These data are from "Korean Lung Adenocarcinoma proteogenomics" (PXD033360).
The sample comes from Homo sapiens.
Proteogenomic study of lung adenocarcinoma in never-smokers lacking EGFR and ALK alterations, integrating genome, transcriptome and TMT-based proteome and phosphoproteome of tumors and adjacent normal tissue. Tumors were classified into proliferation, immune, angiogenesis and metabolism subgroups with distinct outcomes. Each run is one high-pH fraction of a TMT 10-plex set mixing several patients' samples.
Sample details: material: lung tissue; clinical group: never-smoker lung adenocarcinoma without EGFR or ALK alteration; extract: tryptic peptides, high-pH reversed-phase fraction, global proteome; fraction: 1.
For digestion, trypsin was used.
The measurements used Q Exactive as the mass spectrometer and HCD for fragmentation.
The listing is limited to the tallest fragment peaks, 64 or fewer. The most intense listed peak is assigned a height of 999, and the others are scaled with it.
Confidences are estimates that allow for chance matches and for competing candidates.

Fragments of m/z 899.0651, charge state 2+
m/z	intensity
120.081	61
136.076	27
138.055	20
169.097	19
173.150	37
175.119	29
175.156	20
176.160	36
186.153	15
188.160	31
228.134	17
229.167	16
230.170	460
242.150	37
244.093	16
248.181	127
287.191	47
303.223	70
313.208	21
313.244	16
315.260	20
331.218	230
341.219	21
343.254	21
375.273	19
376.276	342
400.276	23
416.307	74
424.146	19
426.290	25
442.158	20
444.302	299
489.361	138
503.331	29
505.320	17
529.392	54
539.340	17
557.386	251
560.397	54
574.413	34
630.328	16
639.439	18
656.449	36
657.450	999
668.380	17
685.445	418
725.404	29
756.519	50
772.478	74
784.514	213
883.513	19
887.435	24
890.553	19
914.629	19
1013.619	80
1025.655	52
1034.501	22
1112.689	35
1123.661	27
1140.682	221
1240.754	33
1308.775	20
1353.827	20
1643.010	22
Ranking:
1. (tmt)-TLLQVLQDPALK(tmt), probability 0.99
Modified residues: a TMT 6/10/11-plex tag on the N-terminus and a TMT 6/10/11-plex tag on K12 | Formula: C77[13C]8H147N17[15N]2O22 | Mass error: -1.2 ppm | Intensity explained: 83% | Bond coverage: 10 of 11 | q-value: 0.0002 | Species: Homo sapiens | Order not fixed by the main ion series: L6-Q7
Fragment ions: 169.097 internal PA | 228.134 internal QV | 230.170 whole tag | 242.150 internal LQ | 244.093 internal QD | 303.223 a1 | 331.218 b1 | 341.219 internal LQV | 376.276 y1 | 416.307 a2 | 426.290 b2-H2O | 444.302 b2 | 489.361 y2 | 529.392 a3 | 557.386 b3 | 560.397 y3 | 639.439 y4-H2O | 657.450 y4 | 685.445 b4 | 756.519 a5 | 772.478 y5 | 784.514 b5 | 883.513 y6-NH3 | 890.553 precursor-NH3++ | 1013.619 y7 | 1025.655 b7 | 1112.689 y8 | 1123.661 b8-NH3 | 1140.682 b8 | 1240.754 y9 | 1308.775 b10 | 1353.827 y10